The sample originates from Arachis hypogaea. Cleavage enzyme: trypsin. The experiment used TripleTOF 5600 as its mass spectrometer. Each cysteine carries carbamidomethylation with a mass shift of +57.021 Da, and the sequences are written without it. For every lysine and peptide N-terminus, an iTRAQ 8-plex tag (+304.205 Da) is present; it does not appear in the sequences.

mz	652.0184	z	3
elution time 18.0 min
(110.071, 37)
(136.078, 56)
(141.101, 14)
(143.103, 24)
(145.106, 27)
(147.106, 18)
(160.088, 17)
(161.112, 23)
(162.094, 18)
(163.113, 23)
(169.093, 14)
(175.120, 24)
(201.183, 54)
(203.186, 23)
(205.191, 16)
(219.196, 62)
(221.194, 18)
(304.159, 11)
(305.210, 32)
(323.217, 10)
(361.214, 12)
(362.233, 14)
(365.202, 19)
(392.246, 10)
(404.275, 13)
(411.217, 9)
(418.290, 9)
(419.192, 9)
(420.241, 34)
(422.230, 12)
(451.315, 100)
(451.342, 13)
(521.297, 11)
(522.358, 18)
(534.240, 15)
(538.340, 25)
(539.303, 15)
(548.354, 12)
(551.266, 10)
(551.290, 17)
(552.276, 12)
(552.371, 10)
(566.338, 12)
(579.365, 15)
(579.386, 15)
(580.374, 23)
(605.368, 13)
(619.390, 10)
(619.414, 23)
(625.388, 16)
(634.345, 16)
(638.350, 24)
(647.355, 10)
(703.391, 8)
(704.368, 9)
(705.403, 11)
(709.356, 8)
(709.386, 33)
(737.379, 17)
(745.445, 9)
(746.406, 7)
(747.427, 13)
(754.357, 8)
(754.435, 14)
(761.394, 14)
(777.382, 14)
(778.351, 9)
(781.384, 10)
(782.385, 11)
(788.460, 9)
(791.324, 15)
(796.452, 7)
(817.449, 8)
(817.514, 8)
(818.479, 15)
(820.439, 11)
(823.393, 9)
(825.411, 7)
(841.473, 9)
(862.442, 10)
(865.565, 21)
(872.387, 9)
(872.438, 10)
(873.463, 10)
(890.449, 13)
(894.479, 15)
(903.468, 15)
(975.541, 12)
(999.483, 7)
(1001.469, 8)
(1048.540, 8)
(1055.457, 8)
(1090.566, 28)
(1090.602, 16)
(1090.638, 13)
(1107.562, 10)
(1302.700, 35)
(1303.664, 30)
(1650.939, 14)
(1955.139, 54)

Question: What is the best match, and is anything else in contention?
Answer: FGEAYEQAESSK (high)

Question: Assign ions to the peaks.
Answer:
136.078: imm. Y
451.315: y1
538.340: y2
625.388: y3
638.350: b3
709.386: b4
754.435: y4
872.438: b5
1001.469: b6

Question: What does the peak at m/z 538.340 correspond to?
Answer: Ion: y2. m/z: 538.340. Corresponds to the last 2 residues (SK), charge 1+.